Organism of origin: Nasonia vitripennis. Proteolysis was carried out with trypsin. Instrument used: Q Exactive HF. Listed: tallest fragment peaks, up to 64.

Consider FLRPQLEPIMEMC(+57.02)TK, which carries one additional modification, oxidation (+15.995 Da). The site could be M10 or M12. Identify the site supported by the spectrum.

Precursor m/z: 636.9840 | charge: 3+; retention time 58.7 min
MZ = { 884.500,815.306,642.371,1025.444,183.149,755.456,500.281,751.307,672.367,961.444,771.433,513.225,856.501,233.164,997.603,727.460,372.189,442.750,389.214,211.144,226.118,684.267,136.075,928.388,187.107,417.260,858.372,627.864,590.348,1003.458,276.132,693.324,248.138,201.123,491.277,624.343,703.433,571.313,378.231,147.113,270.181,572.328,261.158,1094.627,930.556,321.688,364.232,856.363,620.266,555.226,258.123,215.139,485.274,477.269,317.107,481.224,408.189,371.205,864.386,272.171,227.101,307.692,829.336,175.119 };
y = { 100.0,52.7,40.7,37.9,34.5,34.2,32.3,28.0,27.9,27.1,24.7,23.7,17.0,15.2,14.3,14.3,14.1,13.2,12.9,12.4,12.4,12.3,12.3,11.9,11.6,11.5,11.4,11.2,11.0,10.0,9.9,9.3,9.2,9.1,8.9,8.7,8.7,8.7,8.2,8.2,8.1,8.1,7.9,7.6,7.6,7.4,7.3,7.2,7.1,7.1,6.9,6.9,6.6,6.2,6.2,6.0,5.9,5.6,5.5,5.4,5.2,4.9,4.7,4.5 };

y4 at 555.226 and y5 at 684.267: consistent with M12, not with M10. The site is M12: FLRPQLEPIMEM(+15.99)C(+57.02)TK.

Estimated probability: 99%
Peaks accounted for: 147.113 = y1, 183.149 = int PI-CO, 211.144 = int PI, 226.118 = int PQ, 227.101 = int EP, 233.164 = a2, 261.158 = b2, 321.688 = b5²⁺, 378.231 = b6²⁺, 408.189 = y3, 417.260 = b3, 442.750 = b7²⁺, 481.224 = y8-CH4SO²⁺, 491.277 = b8²⁺, 513.225 = y8²⁺, 555.226 = y4, 620.266 = y5-CH4SO, 642.371 = b5, 684.267 = y5, 727.460 = a6, 751.307 = y6-CH4SO, 755.456 = b6, 815.306 = y6, 856.501 = a7, 884.500 = b7, 928.388 = y7, 961.444 = y8-CH4SO, 1025.444 = y8, 1094.627 = b9
Probably co-isolated: DVQNLIITQTK, 2+, precursor 636.86. Ions: 477.269 = y4, 590.348 = y5, 703.433 = y6, 930.556 = y8